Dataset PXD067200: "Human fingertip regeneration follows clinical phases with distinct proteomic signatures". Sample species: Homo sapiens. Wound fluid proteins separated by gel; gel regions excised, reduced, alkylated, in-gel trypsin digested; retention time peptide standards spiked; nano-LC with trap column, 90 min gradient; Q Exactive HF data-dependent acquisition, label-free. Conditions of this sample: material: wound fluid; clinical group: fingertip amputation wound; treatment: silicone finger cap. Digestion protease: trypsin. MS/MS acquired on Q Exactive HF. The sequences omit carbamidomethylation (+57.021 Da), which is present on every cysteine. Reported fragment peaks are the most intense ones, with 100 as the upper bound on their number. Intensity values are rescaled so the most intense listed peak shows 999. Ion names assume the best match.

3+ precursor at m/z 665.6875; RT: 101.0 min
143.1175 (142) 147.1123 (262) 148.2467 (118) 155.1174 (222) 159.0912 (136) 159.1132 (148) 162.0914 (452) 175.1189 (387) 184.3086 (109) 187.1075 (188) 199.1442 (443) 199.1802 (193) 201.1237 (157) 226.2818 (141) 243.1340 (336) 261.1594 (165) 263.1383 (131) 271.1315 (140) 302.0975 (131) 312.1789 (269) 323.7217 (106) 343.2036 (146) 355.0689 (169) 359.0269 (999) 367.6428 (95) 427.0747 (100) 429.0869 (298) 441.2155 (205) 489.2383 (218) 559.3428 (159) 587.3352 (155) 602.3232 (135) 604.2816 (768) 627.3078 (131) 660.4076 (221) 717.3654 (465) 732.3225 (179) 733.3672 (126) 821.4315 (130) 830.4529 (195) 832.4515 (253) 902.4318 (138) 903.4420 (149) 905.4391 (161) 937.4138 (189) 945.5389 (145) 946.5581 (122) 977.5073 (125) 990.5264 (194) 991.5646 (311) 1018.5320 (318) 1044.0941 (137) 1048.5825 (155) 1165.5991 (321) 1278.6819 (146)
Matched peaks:
ion	m/z
y1	175.1189
y2	312.1789
y3	441.2155
y4	604.2816
y5	717.3654
y6	830.4529
y7	977.5073
b7	905.4391
b8	1018.5320
b9	1165.5991
b10	1278.6819
a1	162.0914
a2	263.1383
Best candidate: [+42.0106]-FTVDRPFLFLIYEHR
Reliability: 60%
Neutral mass: 1994.041 Da